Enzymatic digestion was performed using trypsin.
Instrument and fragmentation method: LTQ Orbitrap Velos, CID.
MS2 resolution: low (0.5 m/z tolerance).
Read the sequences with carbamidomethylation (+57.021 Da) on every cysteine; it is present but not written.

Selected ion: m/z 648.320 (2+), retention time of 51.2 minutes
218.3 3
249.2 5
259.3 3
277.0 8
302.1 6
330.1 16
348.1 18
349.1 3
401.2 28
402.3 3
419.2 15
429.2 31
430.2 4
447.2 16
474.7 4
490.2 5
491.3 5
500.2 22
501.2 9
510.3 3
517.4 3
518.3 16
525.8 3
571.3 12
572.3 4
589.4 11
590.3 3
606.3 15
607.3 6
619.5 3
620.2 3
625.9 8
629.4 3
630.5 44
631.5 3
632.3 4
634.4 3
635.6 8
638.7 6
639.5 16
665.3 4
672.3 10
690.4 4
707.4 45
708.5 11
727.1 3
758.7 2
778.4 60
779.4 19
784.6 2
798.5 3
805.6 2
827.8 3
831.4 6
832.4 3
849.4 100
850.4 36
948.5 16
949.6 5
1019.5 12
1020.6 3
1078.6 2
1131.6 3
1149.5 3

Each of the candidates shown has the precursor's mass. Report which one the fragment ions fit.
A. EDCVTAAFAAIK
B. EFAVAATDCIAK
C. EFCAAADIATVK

Which one? B, EFAVAATDCIAK.

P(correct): 0.99
Identified fragments: 218.3 -> y2, 249.2 -> a2, 277.0 -> b2, 330.1 -> b3-H2O, 348.1 -> b3, 419.2 -> a4, 429.2 -> b4-H2O, 447.2 -> b4, 474.7 -> y9(2+), 490.2 -> a5, 491.3 -> y4, 500.2 -> b5-H2O, 501.2 -> b5-H2O+i, 510.3 -> y10(2+), 518.3 -> b5, 571.3 -> b6-H2O, 572.3 -> b6-H2O+i, 589.4 -> b6, 590.3 -> b6+i, 606.3 -> y5, 607.3 -> y5+i, 639.5 -> prec-H2O(2+), 672.3 -> b7-H2O, 707.4 -> y6, 708.5 -> y6+i, 778.4 -> y7, 779.4 -> y7+i, 831.4 -> y8-H2O, 849.4 -> y8, 850.4 -> y8+i, 948.5 -> y9, 949.6 -> y9+i, 1019.5 -> y10, 1020.6 -> y10+i, 1078.6 -> b10, 1131.6 -> b11-H2O